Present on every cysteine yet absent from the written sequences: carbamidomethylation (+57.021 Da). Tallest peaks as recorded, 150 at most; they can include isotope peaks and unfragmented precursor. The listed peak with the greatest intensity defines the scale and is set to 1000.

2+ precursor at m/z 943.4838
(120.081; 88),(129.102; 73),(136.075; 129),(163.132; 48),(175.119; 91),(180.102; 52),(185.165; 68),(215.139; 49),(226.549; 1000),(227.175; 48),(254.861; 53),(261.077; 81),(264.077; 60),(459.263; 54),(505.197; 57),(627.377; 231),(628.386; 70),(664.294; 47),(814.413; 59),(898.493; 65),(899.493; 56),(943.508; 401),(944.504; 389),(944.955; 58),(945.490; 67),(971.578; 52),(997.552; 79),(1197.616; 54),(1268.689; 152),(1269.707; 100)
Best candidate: LM[Oxidation]DELAAEVGVDPLEIR [very likely, 90%]
Elemental formula: C81H136N20O29S
Theoretical neutral mass: 1884.9503 Da
Precursor mass error: +1.5 ppm
Intensity explained: 21%
Backbone bonds with an ion: 6 of 16
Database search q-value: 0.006
Stretches of unproven order: L1-E4, A6-E8, G10-D12, P13-I16
Assigned peaks: [(175.119, "y1"), (505.197, "b4"), (627.377, "y5"), (628.386, "y5 13C"), (898.493, "y8"), (899.493, "y8 13C"), (997.552, "y9"), (1268.689, "y12")]

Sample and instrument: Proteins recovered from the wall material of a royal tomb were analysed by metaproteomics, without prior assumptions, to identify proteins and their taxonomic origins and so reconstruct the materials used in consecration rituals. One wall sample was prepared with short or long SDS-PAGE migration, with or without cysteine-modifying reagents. Sample details: material: tomb wall material. The digesting enzyme was trypsin. Mass spectrometer used: Orbitrap Exploris 480.